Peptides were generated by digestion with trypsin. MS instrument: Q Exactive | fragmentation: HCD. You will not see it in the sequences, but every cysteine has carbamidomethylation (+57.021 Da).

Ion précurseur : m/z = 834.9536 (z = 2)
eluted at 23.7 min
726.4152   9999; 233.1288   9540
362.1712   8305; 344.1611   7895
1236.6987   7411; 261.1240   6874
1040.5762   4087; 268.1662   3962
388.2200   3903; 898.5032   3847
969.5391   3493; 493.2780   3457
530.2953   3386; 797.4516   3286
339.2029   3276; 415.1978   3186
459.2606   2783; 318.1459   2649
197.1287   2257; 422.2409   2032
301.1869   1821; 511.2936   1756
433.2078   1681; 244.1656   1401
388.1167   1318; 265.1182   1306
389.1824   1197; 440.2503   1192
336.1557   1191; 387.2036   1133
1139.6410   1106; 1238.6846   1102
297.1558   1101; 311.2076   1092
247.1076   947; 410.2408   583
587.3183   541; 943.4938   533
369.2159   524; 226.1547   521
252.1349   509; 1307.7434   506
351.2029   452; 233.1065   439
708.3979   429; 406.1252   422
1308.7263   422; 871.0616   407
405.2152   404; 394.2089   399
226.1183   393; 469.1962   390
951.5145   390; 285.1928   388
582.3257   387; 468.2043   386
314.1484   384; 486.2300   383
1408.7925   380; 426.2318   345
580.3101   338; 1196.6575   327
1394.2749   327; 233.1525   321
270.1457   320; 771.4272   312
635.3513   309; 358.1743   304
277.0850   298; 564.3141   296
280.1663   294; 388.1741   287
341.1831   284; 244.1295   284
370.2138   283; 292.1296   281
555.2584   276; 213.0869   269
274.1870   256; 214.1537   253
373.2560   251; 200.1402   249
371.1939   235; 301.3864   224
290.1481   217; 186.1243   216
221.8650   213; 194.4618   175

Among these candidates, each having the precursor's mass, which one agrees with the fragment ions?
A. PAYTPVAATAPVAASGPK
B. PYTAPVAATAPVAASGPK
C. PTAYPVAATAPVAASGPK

PYTAPVAATAPVAASGPK, option B. Ion matches (b and y): 14 for A, 18 for B and 15 for C.

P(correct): 95%
Assignments:
ion	m/z
internal PV	197.1287
internal AAT-H2O	226.1183
y2-H2O+	226.1547
a2+	233.1288
internal AAT	244.1295
y2+	244.1656
internal YT-H2O	247.1076
internal TAP-H2O	252.1349
b2+	261.1240
internal YT	265.1182
internal APV	268.1662
internal TAP	270.1457
y3+	301.1869
internal YTA-H2O	318.1459
internal YTA	336.1557
internal APVA	339.2029
internal ATAP	341.1831
b3-H2O+	344.1611
b3+	362.1712
internal TAPV	369.2159
y4-H2O+	370.2138
y4-NH3+	371.1939
y4+	388.2200
a4+	405.2152
b4-H2O+	415.1978
b4+	433.2078
internal PVAAT	440.2503
y5+	459.2606
y6+	530.2953
y8-H2O+	708.3979
y8+	726.4152
y9+	797.4516
y10+	898.5032
b10+	943.4938
y11-H2O+	951.5145
y11+	969.5391
y12+	1040.5762
y13+	1139.6410
y14+	1236.6987
y15+	1307.7434
y16+	1408.7925